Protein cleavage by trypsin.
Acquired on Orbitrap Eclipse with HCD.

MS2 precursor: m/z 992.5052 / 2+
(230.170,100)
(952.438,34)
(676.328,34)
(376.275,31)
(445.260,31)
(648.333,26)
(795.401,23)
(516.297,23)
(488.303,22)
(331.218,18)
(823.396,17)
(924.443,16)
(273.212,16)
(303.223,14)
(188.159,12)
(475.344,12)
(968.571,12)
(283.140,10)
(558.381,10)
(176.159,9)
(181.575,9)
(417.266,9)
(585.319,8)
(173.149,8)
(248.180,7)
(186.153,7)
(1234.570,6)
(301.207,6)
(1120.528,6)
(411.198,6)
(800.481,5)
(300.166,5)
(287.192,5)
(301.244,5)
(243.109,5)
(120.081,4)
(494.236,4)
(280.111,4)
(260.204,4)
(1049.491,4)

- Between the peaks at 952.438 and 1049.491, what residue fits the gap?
  The interval measures 97.053 and matches proline (P), residue mass 97.053.

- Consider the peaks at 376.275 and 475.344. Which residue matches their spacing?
  The two peaks differ by 99.069; this matches valine (V), residue mass 99.068.

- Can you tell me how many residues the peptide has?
  It contains 13 residues.

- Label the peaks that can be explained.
  y1 376.275
y2 475.344
b1 331.218
b2 445.260
b3 516.297
b4 676.328
b5 823.396
b6 952.438
b7 1049.491
b8 1120.528
b9 1234.570
y3-CH4SO 558.381
y5-CH4SO 800.481
y7-CH4SO 968.571
a1 303.223
a2 417.266
a3 488.303
a4 648.333
a5 795.401
a6 924.443
NQ internal 243.109
PAN internal 283.140
PANQ internal 411.198
F immonium 120.081
whole tag 230.170

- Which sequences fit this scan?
  - (tmt)-TNAC(cam)FEPANQM(ox)VK(tmt) | very high, 99%